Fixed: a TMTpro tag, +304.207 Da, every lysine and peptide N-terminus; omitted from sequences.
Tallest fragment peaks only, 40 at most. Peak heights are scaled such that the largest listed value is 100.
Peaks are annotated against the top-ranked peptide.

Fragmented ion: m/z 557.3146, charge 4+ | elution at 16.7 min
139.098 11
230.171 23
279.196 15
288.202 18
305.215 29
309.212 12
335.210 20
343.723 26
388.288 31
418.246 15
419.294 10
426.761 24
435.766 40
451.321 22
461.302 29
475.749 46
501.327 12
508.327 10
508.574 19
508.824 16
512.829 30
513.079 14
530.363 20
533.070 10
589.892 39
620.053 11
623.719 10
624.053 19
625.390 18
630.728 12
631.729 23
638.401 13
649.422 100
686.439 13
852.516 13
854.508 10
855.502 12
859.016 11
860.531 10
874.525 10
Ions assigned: 451.321 -> y1, 649.422 -> y3, 589.892 -> y5^2, 309.212 -> b2^2, 686.439 -> b3-H3PO4, 343.723 -> b3-H3PO4^2, 475.749 -> b5-H3PO4^2, 305.215 -> cleaved tag
Top candidate: RRS[+79.9663]PS[+79.9663]PKPTK
Match probability: 0.99
Modifications: phosphorylation on S3 and phosphorylation on S5
Precursor mass error: +1.1 ppm
Matched intensity: 35%
Precursor neutral mass: 2225.229 Da
Residues whose order the peaks leave open: R1-R2, S3-S5, P6-K7, P8-T9

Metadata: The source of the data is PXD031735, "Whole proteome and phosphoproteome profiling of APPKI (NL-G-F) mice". Material from Mus musculus was analysed. Brain proteome and phosphoproteome of APP knock-in (NL-G-F) mice were profiled with TMT labelling and compared with wild type controls to understand molecular changes in amyloid pathology. Sample conditions: material: brain. The enzyme used for digestion was trypsin. Mass spectrometer Q Exactive HF, fragmentation HCD.